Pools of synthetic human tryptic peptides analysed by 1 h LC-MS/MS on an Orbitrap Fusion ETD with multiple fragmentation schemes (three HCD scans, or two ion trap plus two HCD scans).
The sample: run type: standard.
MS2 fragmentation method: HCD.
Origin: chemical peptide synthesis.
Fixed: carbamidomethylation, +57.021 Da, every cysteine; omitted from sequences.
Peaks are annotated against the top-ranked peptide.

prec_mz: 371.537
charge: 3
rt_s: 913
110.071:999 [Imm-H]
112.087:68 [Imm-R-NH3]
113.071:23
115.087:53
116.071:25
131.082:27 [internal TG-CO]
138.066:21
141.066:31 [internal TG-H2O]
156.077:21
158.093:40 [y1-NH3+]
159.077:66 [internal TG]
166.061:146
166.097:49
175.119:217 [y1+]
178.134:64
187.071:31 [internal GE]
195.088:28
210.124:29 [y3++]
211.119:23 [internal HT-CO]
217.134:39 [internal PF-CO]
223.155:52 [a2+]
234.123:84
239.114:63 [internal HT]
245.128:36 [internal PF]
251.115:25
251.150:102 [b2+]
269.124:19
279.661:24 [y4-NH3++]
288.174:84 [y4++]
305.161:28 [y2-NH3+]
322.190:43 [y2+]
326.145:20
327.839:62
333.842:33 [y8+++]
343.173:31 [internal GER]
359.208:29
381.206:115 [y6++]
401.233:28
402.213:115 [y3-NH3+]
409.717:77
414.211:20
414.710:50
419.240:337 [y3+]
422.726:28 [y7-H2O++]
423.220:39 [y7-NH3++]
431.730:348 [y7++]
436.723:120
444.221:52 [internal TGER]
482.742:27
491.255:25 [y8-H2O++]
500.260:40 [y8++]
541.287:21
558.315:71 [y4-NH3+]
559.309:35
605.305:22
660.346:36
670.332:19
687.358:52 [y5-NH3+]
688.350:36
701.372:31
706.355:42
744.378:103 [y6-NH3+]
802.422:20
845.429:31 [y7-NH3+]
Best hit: IHTGERPFR
Assignment confidence: 0.99
Other contenders: none in contention
Mods: none | Formula: C49H77N17O13 | Calculated mass: 1111.5887 Da